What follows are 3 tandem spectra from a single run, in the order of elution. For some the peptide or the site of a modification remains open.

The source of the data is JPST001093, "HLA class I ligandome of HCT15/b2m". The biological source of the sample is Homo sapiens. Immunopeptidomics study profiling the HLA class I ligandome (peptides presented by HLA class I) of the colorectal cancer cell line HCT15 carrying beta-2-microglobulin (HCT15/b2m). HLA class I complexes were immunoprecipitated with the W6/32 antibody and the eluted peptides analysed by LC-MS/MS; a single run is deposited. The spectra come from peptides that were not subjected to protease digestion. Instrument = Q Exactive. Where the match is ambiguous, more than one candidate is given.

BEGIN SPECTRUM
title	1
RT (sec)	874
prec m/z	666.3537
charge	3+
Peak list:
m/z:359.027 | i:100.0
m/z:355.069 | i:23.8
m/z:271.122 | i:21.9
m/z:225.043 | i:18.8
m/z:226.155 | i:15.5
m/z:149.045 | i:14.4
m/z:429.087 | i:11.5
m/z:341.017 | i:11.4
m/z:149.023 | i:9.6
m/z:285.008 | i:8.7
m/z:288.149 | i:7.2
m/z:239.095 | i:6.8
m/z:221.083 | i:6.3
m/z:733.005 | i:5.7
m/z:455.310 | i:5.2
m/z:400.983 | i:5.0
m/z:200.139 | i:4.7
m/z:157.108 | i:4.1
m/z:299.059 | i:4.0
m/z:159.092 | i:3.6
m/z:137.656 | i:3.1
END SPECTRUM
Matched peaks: -
Possible peptides: not identified

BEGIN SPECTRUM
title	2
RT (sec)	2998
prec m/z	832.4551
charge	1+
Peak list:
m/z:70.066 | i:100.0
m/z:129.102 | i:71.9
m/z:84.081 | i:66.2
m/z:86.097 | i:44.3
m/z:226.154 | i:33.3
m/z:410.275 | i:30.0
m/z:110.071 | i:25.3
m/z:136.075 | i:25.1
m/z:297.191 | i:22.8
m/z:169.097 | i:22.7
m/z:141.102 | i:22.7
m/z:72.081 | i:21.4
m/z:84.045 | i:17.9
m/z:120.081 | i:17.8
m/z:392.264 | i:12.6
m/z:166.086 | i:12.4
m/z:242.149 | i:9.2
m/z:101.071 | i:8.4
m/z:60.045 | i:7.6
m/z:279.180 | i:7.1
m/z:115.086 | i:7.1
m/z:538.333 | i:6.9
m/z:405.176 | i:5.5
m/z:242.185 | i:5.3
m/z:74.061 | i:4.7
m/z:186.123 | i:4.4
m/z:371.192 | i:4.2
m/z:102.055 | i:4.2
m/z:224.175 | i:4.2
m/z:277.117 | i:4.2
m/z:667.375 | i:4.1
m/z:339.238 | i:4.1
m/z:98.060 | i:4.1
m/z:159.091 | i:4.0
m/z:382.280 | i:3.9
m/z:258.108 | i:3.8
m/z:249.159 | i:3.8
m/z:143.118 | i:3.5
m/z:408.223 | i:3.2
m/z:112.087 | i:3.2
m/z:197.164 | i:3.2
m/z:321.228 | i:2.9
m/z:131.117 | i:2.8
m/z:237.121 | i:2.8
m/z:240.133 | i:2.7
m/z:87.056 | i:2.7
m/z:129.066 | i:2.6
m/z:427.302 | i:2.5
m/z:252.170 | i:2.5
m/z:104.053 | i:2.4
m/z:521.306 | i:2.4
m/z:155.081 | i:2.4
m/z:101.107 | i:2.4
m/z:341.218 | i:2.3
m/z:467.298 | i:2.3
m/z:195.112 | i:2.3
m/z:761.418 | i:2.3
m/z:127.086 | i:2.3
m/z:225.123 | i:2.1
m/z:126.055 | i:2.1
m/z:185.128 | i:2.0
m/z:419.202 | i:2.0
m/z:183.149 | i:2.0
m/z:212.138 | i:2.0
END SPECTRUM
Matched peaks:
y(1): 166.09
y(6): 761.42
b(2): 169.10
b(3): 297.19
b(4): 410.28
b(5): 538.33
b(6): 667.38
y(2)-H2O: 277.12
y(3)-H2O: 405.18
b(4)-H2O: 392.26
b(5)-NH3: 521.31
a(2): 141.10
a(4): 382.28
internal-PK: 226.15
internal-LQ: 242.15
internal-KL: 242.19
internal-QE: 258.11
internal-PKL: 339.24
internal-LQE: 371.19
internal-PKLQ: 467.30
Imm-P: 70.07
Imm-E-H2O: 84.05
Imm-K-NH3: 84.08
Imm-L/I: 86.10
Imm-Q: 101.07
Imm-K: 101.11
Imm-E: 102.06
Imm-F: 120.08
Possible peptides: {"APKLQEF": "good, 90%"}

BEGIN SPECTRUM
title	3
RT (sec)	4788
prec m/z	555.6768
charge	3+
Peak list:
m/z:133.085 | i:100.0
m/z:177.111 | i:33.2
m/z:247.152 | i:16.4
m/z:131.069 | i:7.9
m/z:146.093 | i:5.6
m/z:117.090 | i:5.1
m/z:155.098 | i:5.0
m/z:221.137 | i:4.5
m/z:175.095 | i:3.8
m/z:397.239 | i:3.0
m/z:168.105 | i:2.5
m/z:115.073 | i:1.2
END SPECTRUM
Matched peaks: -
Possible peptides: none found